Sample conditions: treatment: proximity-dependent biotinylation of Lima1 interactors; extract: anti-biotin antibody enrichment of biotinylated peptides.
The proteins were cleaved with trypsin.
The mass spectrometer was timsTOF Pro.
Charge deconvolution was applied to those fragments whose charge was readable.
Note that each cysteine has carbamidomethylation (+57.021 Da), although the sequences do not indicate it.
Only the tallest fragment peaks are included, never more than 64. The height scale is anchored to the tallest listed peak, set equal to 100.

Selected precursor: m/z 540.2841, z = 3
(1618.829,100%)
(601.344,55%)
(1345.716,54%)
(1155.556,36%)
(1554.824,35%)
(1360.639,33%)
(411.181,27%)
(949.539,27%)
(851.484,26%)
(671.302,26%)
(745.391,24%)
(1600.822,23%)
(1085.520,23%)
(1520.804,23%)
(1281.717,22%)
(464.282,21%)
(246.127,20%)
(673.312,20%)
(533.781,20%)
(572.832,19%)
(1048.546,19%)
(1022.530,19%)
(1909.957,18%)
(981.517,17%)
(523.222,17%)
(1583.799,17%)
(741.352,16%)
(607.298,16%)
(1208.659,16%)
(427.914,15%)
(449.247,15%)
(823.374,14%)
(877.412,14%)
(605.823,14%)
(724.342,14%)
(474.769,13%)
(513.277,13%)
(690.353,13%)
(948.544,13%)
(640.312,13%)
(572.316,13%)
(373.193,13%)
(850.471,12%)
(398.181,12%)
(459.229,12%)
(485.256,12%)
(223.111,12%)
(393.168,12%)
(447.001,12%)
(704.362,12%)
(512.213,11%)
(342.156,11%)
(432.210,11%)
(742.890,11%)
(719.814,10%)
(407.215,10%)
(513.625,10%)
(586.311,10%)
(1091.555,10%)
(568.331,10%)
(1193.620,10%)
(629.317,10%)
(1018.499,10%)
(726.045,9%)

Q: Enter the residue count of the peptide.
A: The peptide has 13 residues.

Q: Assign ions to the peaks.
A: 246.127: a2; 342.156: int. HFG; 393.168: b3-18; 411.181: b3; 449.247: y11^3; 464.282: y4; 474.769: y8^2; 601.344: y5; 607.298: b5-64; 671.302: b5; 851.484: y7; 948.544: y8; 1018.499: b8; 1091.555: b9-64; 1155.556: b9; 1208.659: y10; 1281.717: y11-64; 1345.716: y11; 1618.829: precursor

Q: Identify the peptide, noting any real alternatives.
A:
1) CLHM[Oxidation]LPHLHFGLK [98%]